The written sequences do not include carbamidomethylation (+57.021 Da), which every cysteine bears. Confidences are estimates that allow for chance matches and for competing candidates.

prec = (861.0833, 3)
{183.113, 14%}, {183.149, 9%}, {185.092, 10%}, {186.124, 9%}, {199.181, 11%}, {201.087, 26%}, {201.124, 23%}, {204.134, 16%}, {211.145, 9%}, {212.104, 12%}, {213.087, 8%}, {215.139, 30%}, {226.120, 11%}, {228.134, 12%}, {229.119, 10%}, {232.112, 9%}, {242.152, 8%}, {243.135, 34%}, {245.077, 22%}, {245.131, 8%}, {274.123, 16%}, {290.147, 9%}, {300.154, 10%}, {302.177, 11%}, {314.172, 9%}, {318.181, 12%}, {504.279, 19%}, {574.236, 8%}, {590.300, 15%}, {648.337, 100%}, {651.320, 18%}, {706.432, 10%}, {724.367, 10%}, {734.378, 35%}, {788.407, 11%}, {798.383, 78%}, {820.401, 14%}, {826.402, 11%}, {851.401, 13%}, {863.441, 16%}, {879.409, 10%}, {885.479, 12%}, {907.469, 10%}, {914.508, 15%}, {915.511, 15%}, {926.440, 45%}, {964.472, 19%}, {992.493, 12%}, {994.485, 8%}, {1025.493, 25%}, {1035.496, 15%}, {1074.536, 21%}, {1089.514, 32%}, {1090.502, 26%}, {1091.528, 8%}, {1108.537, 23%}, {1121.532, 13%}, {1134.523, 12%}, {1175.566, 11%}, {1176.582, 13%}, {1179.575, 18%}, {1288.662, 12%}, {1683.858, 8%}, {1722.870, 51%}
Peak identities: 290.147 (y2) | 504.279 (y4) | 651.320 (y5) | 798.383 (y6) | 926.440 (y7) | 1089.514 (y8) | 243.135 (b2) | 314.172 (b3) | 215.139 (a2)
Sequence: IEAPPHIFSISDNAYQFM(+15.99)LTDR - 90%
Calculated mass: 2580.2319 Da
Backbone bonds with an ion: 8 of 21
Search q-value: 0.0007
Precursor neutral mass: 2580.228 Da
Order not shown by the fragments: I1-E2, P4-A14, L19-T20, D21-R22

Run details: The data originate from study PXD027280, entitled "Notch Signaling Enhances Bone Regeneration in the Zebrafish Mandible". Sample source (organism): Danio rerio. Digest: trypsin. Spectra from Q Exactive HF. Fragment peaks have been charge-reduced to 1+ wherever their charge could be determined.